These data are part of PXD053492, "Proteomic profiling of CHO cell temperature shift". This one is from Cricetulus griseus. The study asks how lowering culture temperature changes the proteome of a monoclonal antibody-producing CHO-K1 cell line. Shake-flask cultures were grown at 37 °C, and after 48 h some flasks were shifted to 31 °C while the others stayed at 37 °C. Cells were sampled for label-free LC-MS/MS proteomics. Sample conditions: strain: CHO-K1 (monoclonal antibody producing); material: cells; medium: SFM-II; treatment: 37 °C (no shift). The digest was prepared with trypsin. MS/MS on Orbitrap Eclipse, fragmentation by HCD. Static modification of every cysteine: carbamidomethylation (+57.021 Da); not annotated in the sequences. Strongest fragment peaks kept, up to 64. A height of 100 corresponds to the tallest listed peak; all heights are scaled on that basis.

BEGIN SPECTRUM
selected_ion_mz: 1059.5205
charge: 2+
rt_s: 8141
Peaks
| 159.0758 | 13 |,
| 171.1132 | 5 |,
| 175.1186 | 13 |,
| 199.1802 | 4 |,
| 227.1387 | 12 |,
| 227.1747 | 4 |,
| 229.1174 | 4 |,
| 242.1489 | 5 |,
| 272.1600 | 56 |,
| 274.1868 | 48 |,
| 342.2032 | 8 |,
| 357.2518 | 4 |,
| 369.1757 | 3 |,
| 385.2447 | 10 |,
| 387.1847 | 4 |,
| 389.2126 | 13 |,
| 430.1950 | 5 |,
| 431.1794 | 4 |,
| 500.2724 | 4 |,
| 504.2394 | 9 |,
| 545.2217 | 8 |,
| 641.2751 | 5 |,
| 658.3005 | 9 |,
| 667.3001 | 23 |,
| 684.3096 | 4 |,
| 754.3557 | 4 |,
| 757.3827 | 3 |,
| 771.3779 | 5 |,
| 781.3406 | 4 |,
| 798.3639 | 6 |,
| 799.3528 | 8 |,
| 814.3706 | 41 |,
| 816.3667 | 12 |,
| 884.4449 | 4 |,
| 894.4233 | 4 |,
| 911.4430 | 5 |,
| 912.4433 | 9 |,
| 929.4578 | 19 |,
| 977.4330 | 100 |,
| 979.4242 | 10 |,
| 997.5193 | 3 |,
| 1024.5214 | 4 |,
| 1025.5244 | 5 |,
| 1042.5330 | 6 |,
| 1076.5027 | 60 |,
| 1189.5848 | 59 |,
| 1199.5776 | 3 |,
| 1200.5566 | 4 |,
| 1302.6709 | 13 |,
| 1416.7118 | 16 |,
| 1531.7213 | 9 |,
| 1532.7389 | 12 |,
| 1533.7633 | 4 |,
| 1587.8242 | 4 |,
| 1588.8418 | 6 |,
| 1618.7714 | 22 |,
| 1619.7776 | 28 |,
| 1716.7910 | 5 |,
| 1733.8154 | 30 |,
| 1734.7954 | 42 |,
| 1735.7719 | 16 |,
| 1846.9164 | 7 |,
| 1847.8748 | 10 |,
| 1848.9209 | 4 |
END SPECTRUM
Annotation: b2+ 159.0758 | y1+ 175.1186 | internal LL-CO 199.1802 | internal LL 227.1747 | internal LD 229.1174 | b3+ 272.1600 | y2+ 274.1868 | internal LLD 342.2032 | a4+ 357.2518 | b4+ 385.2447 | y3+ 389.2126 | internal SDNL 430.1950 | internal LDSD 431.1794 | b5+ 500.2724 | y4+ 504.2394 | y5+ 667.3001 | b8-H2O+ 798.3639 | b8-NH3+ 799.3528 | y6+ 814.3706 | b8+ 816.3667 | b9-H2O+ 911.4430 | b9+ 929.4578 | y7+ 977.4330 | b10-H2O+ 1024.5214 | b10+ 1042.5330 | y8+ 1076.5027 | y9+ 1189.5848 | y10+ 1302.6709 | y11+ 1416.7118 | y13+ 1618.7714 | y13+ M+1 1619.7776
Proposed peptides:
1) SALLDSDNLLVYFYDDVR: 0.99
PTMs: none
Theoretical neutral mass: 2117.0317 Da
Mass error: -2.5 ppm
Neutral mass: 2117.026 Da
Residues whose order the peaks leave open: S1-A2, S6-D7